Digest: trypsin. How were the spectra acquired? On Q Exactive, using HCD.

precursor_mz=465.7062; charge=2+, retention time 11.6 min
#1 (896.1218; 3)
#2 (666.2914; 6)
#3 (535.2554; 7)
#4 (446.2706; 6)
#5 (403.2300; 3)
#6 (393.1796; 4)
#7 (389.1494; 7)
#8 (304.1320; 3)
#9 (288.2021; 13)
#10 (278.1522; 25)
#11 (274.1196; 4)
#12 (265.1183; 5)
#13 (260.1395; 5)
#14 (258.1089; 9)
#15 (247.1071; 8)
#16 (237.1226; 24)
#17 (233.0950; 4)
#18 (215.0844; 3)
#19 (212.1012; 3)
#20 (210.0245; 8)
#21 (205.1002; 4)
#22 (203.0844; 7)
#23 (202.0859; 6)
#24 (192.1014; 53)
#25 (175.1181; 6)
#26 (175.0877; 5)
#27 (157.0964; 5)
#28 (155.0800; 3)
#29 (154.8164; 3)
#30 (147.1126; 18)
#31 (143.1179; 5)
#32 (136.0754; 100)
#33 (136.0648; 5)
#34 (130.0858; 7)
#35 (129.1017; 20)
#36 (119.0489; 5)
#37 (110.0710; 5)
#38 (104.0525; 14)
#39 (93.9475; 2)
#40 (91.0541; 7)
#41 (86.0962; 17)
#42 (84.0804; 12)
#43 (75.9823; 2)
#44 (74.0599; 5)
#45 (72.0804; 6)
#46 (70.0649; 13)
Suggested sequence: YTMAADMK 99%
Theoretical neutral mass: 929.3987 Da; Mass error: -0.9 ppm; Backbone bonds with an ion: 5 of 7; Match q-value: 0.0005; Measured neutral mass: 929.398 Da
Assigned peaks: immonium T 74.0599; immonium K-NH3 84.0804; immonium M 104.0525; y1-H2O 129.1017; y1-NH3 130.0858; immonium Y 136.0754; y1 147.1126; int MA-CO 175.0877; int MA 203.0844; int TM-CO 205.1002; int TM-H2O 215.0844; int TM 233.0950; a2 237.1226; b2-H2O 247.1071; int AAD 258.1089; b2 265.1183; int MAA 274.1196; y2 278.1522; int TMA 304.1320; int MAAD 389.1494; y3 393.1796; y5 535.2554; y6 666.2914